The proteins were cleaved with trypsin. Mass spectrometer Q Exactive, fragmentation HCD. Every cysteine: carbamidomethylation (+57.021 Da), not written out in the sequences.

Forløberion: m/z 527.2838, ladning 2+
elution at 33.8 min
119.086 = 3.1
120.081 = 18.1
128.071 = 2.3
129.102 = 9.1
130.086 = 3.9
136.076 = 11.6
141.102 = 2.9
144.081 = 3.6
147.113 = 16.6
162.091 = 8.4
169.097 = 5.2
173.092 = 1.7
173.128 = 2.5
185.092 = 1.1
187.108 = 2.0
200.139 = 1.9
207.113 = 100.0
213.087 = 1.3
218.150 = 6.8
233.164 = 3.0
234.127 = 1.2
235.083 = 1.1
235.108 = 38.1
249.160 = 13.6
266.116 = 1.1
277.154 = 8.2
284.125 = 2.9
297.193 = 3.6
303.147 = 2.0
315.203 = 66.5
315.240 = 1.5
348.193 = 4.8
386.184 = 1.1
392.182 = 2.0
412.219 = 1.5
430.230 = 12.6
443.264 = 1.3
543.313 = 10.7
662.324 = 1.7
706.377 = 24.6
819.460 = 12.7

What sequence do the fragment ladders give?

Precursor: m/z 527.2838; charge: 2+; neutral mass: 1052.553 Da.

y ladder as read from the C-terminus, with water plus a proton (19.018) as the base:
y1 147.113: +128.095 = K
y2 218.150: +71.037 = A
y3 315.203: +97.053 = P
y4 430.230: +115.027 = D
y5 543.313: +113.083 = L/I
y6 706.377: +163.064 = Y
y7 819.460: +113.083 = L/I
MH+ minus the last y ion: 234.10 = a mass that would fit A + Y, or F + S, or H + P

The b ions, taken from the N-terminus, build up from a proton (1.007):
b2 235.108: +234.101 = a mass that would fit A + Y, or F + S, or H + P
b3 348.193: +113.085 = L/I

What the steps support is <gap 234.101>LYLDPAK; they leave the rest open. Mass does not tell L from I, so L stands for either.

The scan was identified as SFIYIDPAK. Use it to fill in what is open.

The gap of 234.101 is SF, calculated 234.100.
Peptide mass: 1052.554 Da (calculated).

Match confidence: firm
Peaks accounted for:
y1 +K: 147.113
y2 +A: 218.150
y3 +P: 315.203
y4 +D: 430.230
y5 +I: 543.313
y6 +Y: 706.377
y7 +I: 819.460
b2 +SF: 235.108
b3 +I: 348.193
y1-H2O: 129.102
y1-NH3: 130.086
y2-H2O: 200.139
y3-H2O: 297.193
y4-H2O: 412.219
a2: 207.113
int(PA-CO): 141.102
int(PA): 169.097
int(DP-CO): 185.092
int(DP): 213.087
int(IY-CO): 249.160
int(IY): 277.154
int(DPA): 284.125
int(YID): 392.182
immonium F: 120.081
immonium Y: 136.076